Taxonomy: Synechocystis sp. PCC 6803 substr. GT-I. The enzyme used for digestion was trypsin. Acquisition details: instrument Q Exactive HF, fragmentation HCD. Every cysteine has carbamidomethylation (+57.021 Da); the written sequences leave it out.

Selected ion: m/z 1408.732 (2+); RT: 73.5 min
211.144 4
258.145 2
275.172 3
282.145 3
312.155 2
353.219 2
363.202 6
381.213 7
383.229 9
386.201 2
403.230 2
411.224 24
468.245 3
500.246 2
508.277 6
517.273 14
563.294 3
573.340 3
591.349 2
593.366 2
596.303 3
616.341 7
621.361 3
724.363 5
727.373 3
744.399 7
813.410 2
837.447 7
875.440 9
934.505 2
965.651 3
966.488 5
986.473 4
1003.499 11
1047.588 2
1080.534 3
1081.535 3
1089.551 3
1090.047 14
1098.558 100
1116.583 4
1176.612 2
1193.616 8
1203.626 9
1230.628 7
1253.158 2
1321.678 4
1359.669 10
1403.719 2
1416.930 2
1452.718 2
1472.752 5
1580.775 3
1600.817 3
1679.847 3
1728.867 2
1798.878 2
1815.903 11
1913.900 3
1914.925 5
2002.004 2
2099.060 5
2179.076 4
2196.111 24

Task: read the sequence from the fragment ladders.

The precursor is at m/z 1408.732, its charge is 2+, and its neutral mass is 2815.449 Da.

For the y series, read from the C-terminus and start from water plus a proton (19.018):
y2 275.172: +256.154 = possibly K + Q
y3 403.230: +128.058 = Q
y4 517.273: +114.043 = N
y5 616.341: +99.068 = V
y6 744.399: +128.058 = Q
y7 875.440: +131.041 = M
y8 1003.499: +128.059 = Q
y9 1116.583: +113.084 = L/I
y10 1230.628: +114.045 = N
y11 1359.669: +129.041 = E
y12 1472.752: +113.083 = L/I
y13 1600.817: +128.065 = Q
y14 1728.867: +128.050 = Q
y15 1815.903: +87.036 = S
y17 2002.004: +186.101 = possibly S + V
y18 2099.060: +97.056 = P
y19 2196.111: +97.051 = P
MH+ exceeds the last y ion by 620.35, corresponding to unidentified residues

The b series goes from the N-terminus, and its starting value is a proton (1.007):
b? 312.155: +311.148 = unidentified residues
b? 411.224: +99.069 = V
b? 508.277: +97.053 = P
b? 621.361: +113.084 = L/I

Sequence with mass gaps: <311.148>VPLPP<186.101>SQQLENLQMQVNQ<256.154>. Each L may be isoleucine.

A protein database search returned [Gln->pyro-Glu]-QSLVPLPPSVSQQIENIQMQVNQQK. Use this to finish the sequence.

Gap 311.148 -> [Gln->pyro-Glu]-QSL (311.148)
Gap 186.101 -> SV (186.100)
Gap 256.154 -> QK (256.154)
Whole peptide: calculated 2815.454 Da, measured 2815.449.

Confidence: 99%
Explained peaks: 211.144 is internal PL, 258.145 is y2-17, 275.172 is y2, 282.145 is internal PPS, 312.155 is b3, 381.213 is internal PPSV, 383.229 is a4, 386.201 is y3-17, 403.230 is y3, 411.224 is b4, 468.245 is internal PPSVS, 500.246 is y4-17, 508.277 is b5, 517.273 is y4, 591.349 is internal PLPPSV, 593.366 is a6, 596.303 is internal PPSVSQ, 616.341 is y5, 621.361 is b6, 727.373 is y6-17, 744.399 is y6, 875.440 is y7, 986.473 is y8-17, 1003.499 is y8, 1089.551 is y19-18^2, 1090.047 is y19-17^2, 1098.558 is y19^2, 1116.583 is y9, 1203.626 is y21^2, 1230.628 is y10, 1253.158 is y22^2, 1359.669 is y11, 1472.752 is y12, 1600.817 is y13, 1728.867 is y14, 1798.878 is y15-17, 1815.903 is y15, 2002.004 is y17, 2099.060 is y18, 2179.076 is y19-17, 2196.111 is y19